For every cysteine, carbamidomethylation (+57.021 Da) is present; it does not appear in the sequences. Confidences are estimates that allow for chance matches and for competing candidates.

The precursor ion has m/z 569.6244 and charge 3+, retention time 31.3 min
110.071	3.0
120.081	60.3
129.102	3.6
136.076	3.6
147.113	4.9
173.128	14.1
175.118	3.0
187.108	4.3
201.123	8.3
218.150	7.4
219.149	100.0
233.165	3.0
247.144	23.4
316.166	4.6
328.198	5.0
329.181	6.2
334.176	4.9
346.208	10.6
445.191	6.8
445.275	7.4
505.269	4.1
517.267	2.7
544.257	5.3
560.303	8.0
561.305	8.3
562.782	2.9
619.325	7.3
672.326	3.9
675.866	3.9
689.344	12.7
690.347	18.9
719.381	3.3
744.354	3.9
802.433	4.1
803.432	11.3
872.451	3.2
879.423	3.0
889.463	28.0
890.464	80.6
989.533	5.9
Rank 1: [Gln->pyro-Glu]-QASSLIDRPAPHFER
ID confidence: 0.99
Mods: cyclisation to pyroglutamate on the N-terminus; Molecular formula: C75H115N23O23; Calculated mass: 1705.8536 Da; Backbone bonds with an ion: 6 of 14; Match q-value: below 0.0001; Source protein: Protein 4.1 (EPB41L2, A0A3Q1LWK1); Protein positions: 515-529; Precursor neutral mass: 1705.851 Da
Peak assignments:
m/z 110.071: immonium H
m/z 120.081: immonium F
m/z 175.118: y1
m/z 505.269: y8++
m/z 562.782: y9++
m/z 619.325: y10++
m/z 675.866: y11++
m/z 719.381: y12++
Likely interfering peptide: FVSLEDVQAK (2+, m/z 568.30): y1 147.113, y2 218.150, b2 247.144, b3 334.176, y3 346.208, y4 445.275, y5 560.303, y6 689.344, y7 802.433, y8 889.463

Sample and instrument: Organism of origin: Bos taurus. The sample: strain: Holstein; material: rumen epithelium. Peptides were generated by digestion with trypsin. Spectra from Q Exactive HF, fragmentation method HCD.